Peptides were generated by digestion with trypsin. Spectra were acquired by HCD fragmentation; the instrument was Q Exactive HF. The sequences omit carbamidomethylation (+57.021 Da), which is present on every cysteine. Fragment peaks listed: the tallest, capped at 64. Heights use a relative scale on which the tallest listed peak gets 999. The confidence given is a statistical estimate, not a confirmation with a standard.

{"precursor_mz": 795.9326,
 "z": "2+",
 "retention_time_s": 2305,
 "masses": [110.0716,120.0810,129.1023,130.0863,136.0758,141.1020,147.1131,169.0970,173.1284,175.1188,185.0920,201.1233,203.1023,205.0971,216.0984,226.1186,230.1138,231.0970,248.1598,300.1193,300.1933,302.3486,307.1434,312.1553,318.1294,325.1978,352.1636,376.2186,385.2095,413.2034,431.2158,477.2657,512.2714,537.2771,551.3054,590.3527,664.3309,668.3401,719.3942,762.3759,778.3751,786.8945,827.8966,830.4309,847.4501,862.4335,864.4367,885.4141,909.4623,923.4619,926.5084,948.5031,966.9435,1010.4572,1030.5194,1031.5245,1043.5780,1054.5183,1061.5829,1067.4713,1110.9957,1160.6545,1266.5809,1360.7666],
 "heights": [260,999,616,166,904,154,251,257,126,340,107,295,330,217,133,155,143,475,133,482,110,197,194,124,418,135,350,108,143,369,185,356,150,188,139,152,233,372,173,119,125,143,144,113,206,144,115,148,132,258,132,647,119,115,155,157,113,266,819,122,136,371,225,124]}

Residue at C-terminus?
Lysine, written K.

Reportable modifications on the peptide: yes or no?
No, none to report.

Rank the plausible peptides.
TESLVLTQELTQTK
Assignment confidence: almost certain, 99%
Lower-ranked matches: none in contention

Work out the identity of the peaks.
1061.5829 → y9
948.5031 → y8
129.1023 → y1-H2O
300.1193 → b3-H2O
231.0970 → b2
318.1294 → b3
1160.6545 → y10
413.2034 → b4-H2O
477.2657 → y4
203.1023 → a2
147.1131 → y1
847.4501 → y7
431.2158 → b4
719.3942 → y6
130.0863 → y1-NH3
590.3527 → y5
512.2714 → b5-H2O
248.1598 → y2
1360.7666 → y12
830.4309 → y7-NH3
1043.5780 → y9-H2O
300.1933 → int SLV
376.2186 → y3

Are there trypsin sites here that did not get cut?
Count: 0.